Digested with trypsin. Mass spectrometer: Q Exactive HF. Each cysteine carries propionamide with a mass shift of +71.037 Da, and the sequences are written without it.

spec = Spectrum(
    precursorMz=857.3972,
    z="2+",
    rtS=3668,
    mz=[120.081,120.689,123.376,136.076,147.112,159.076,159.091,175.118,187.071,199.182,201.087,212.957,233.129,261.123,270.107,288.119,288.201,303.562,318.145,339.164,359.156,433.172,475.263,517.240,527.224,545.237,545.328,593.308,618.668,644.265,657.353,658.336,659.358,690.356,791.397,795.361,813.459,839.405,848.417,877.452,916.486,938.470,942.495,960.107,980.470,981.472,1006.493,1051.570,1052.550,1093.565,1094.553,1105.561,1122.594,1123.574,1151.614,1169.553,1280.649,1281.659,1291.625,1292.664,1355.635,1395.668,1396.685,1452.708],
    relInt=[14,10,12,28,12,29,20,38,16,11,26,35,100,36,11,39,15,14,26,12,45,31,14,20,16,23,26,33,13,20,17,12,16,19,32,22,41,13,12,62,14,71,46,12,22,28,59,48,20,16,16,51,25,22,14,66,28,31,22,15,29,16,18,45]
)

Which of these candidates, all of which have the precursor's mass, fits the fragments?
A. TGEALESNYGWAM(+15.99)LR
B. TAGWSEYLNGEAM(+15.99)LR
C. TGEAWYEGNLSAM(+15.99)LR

C, that is, TGEAWYEGNLSAM(+15.99)LR. A count of matched b and y ions gives 6 for A, 2 for B and 11 for C.

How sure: 0.99
Peak assignments:
  136.076 Y immonium
  159.076 b2
  159.091 W immonium
  175.118 y1
  270.107 b3-18
  288.119 b3
  288.201 y2
  359.156 b4
  517.240 a5
  527.224 b5-18
  545.237 b5
  593.308 y5
  813.459 y8-64
  877.452 y8
  942.495 y9-64
  1006.493 y9
  1105.561 y10-64
  1169.553 y10
  1355.635 y11